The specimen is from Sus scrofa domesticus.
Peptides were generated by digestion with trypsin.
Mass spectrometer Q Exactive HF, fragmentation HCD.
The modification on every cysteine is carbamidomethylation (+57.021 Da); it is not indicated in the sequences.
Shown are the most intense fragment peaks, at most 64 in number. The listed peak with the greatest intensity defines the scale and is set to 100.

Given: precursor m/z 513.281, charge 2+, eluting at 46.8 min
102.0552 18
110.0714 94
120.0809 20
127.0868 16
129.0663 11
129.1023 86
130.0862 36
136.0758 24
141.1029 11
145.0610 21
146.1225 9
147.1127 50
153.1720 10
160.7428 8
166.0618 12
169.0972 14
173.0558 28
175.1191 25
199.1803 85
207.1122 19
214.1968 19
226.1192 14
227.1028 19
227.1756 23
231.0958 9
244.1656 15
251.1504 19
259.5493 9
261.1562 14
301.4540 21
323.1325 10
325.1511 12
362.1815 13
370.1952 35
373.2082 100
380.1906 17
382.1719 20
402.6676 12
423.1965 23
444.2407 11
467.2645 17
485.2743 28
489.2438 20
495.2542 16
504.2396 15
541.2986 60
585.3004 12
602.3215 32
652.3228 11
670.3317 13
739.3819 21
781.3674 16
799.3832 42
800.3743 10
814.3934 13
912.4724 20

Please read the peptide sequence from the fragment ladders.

Precursor: m/z 513.281; charge: 2+; neutral mass: 1024.547 Da.

y-ion series, C-terminus onward, starting at 19.018 (water plus a proton):
y1 147.1127: +128.0949 = K
y3 373.2082: +226.0955 = possibly E + P (order not shown)
y4 444.2407: +71.0325 = A
y5 541.2986: +97.0579 = P
y7 799.3832: +258.0846 = maybe E + E
y8 912.4724: +113.0892 = L/I
Step from the final y ion to the whole peptide (MH+): 113.08 = L/I

The steps fix LL[258.0846 Da]PA[226.0955 Da]K, where a mass stands for residues that they leave open. L = Leu or Ile.

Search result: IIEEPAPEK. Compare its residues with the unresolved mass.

EE weighs 258.085, for the gap of 258.0846.
PE weighs 226.095, for the gap of 226.0955.
Peptide mass: 1024.544 Da (calculated).

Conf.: secure, 99%
Interpreted peaks: immonium E (102.0552) | y(1)-H2O (129.1023) | y(1)-NH3 (130.0862) | y(1) (147.1127) | a(2) (199.1803) | b(2) (227.1756) | y(3) (373.2082) | y(4) (444.2407) | y(5) (541.2986) | y(7)-H2O (781.3674) | y(7) (799.3832) | y(8) (912.4724)